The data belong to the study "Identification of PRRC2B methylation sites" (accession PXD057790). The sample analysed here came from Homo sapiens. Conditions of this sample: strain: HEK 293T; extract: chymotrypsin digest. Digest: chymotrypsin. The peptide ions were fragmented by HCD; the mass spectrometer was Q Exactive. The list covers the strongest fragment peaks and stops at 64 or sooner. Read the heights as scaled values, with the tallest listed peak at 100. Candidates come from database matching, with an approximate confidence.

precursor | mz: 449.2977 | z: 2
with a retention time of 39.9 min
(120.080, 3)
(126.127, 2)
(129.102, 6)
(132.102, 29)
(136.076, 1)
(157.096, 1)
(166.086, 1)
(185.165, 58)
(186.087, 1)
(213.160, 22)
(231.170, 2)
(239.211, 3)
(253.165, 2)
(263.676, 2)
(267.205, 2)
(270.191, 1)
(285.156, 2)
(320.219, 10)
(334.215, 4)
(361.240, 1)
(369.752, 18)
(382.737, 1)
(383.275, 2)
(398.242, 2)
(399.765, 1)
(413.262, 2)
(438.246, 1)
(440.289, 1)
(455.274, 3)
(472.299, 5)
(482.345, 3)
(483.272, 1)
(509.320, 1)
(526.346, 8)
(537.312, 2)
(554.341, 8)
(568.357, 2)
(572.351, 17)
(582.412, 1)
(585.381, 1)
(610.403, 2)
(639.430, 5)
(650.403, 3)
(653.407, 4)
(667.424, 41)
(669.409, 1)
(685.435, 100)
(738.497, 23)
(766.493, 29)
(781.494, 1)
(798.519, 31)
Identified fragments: 132.10: y1, 231.17: y2, 572.35: y5, 685.44: y6, 798.52: y7, 399.77: y7++, 213.16: b2, 482.35: b4, 610.40: b5, 667.42: b6, 334.22: b6++, 766.49: b7, 398.24: y4-H2O, 781.49: y7-NH3, 650.40: b6-NH3, 185.17: a2, 582.41: a5, 639.43: a6, 738.50: a7, 440.29: precursor-H2O++, 129.10: internal-GV-CO, 157.10: internal-GV, 186.09: internal-QG, 270.19: internal-LR, 285.16: internal-QGV, 383.28: internal-LLR, 455.27: internal-LRQG
Assignment: VLLRQGVL (0.99)
Modifications: none
Theoretical neutral mass: 896.5807 Da
Mass error: +0.1 ppm
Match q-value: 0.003
Protein: Small ribosomal subunit protein uS3 (RPS3, P23396)
Residues: 175-182
Neutral mass: 896.581 Da
Cleavage: one end was not made by the enzyme
Order not fixed by the main ion series: none